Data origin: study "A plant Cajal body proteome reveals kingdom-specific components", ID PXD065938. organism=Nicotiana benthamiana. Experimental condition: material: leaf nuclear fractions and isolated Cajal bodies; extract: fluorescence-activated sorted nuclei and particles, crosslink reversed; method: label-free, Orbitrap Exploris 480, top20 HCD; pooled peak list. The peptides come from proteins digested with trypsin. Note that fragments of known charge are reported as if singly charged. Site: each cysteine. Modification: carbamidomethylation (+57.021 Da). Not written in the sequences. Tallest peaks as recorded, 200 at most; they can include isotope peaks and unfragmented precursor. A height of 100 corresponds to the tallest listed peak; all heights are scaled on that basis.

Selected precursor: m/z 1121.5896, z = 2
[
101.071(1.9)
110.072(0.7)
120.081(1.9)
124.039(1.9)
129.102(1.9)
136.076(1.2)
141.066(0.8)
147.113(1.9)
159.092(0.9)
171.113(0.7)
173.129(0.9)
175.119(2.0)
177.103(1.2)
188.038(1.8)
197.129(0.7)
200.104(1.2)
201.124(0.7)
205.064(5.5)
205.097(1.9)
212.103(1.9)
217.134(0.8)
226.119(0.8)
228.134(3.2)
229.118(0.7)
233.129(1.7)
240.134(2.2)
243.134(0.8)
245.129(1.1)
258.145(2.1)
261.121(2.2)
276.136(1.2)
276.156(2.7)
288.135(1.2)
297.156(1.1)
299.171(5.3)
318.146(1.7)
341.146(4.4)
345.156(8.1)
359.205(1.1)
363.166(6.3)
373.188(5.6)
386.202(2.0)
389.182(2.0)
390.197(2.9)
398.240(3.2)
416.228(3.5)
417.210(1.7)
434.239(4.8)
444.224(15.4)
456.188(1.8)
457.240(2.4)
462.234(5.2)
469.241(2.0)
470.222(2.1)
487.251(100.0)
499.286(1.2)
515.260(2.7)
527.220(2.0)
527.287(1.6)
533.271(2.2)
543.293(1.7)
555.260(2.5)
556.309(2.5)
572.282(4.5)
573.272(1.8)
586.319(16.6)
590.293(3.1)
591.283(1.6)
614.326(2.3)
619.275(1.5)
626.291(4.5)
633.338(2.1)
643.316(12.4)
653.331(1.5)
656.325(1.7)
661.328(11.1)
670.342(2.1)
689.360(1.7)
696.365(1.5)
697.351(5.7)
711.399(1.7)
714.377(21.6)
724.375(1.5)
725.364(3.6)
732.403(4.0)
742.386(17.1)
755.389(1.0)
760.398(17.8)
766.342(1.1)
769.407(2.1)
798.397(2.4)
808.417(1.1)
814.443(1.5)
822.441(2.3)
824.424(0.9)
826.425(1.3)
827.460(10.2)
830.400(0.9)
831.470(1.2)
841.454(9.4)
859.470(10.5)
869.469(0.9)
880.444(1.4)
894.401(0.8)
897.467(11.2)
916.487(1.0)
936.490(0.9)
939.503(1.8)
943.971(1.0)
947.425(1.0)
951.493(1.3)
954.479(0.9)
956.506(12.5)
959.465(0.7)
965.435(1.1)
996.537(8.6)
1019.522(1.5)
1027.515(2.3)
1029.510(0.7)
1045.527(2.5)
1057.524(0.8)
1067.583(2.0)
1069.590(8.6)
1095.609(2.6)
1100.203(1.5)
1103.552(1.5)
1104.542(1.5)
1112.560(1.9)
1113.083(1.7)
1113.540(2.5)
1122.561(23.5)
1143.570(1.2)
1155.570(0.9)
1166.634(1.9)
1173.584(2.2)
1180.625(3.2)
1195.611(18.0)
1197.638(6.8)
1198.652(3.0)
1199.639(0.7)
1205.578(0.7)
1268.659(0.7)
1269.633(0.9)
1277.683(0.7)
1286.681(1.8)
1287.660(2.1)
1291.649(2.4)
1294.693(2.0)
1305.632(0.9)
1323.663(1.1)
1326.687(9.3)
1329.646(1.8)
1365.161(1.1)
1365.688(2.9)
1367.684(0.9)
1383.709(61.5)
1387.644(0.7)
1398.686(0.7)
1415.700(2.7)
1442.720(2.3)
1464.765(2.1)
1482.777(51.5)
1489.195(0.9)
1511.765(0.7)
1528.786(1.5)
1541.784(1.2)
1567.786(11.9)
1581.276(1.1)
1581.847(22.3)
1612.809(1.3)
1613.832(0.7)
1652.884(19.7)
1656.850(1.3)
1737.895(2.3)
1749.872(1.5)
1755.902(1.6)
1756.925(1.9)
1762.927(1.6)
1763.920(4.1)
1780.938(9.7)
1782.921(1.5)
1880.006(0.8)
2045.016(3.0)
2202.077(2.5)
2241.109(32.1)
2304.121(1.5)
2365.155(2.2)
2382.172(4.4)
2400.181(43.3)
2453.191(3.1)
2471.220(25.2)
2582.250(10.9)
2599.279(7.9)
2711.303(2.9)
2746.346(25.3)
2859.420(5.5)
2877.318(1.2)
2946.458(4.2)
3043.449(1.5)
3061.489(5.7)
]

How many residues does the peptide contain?
21 amino acid residues.

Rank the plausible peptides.
1. GFGTVQAVVGEQIEIQVPNEK	confident

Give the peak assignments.
| m/z | ion |
|---|---|
| 487.251 | y4 |
| 1383.709 | y12 |
| 1482.777 | y13 |
| 1581.847 | y14 |
| 714.377 | y6 |
| 1652.884 | y15 |
| 760.398 | b8 |
| 742.386 | b8-H2O |
| 586.319 | y5 |
| 444.224 | b5-H2O |
| 956.506 | y8 |
| 643.316 | b7-H2O |
| 661.328 | b7 |
| 859.470 | b9 |
| 827.460 | y7 |
| 1780.938 | y16 |
| 841.454 | b9-H2O |
| 1326.687 | y11 |
| 1069.590 | y9 |
| 345.156 | b4-H2O |
| 1197.638 | y10 |
| 363.166 | b4 |
| 697.351 | y6-NH3 |
| 299.171 | internal VQA |
| 462.234 | b5 |
| 434.239 | a5 |
| 572.282 | b6-H2O |
| 341.146 | internal PNE |
| 1763.920 | y16-NH3 |
| 732.403 | a8 |
| 398.240 | internal VQAV |
| 1180.625 | y10-NH3 |
| 228.134 | internal VQ |
| 590.293 | b6 |
| 1365.688 | y12-H2O |
| 390.197 | y3 |
| 276.156 | y2 |
| 1045.527 | b11 |
| 1027.515 | b11-H2O |
| 1173.584 | b12 |
| 1464.765 | y13-H2O |
| 633.338 | a7 |
| 258.145 | y2-H2O |
| 470.222 | y4-NH3 |
| 386.202 | internal GTVQ |
| 469.241 | y4-H2O |
| 120.081 | imm. F |
| 147.113 | y1 |
| 205.097 | b2 |
| 212.103 | internal PN |
| 129.102 | y1-H2O |
| 101.071 | imm. Q |
| 1286.681 | b13 |
| 1113.083 | precursor-NH3 2+ |
| 1762.927 | y16-H2O |
| 1528.786 | b15 |
| 696.365 | y6-H2O |
| 1656.850 | b16 |
| 200.104 | internal QA |
| 177.103 | a2 |
| 831.470 | a9 |
| 916.487 | b10 |
| 1155.570 | b12-H2O |
| 173.129 | internal TV-CO |
| 243.134 | internal IE |
| 1880.006 | y17 |
| 1268.659 | b13-H2O |
| 1511.765 | b15-NH3 |
| 1398.686 | b14-NH3 |
| 201.124 | internal TV |
| 171.113 | internal AV |
| 197.129 | internal VP |

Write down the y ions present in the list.
y1, y2, y3, y4, y5, y6, y7, y8, y9, y10, y11, y12, y13, y14, y15, y16 and y17.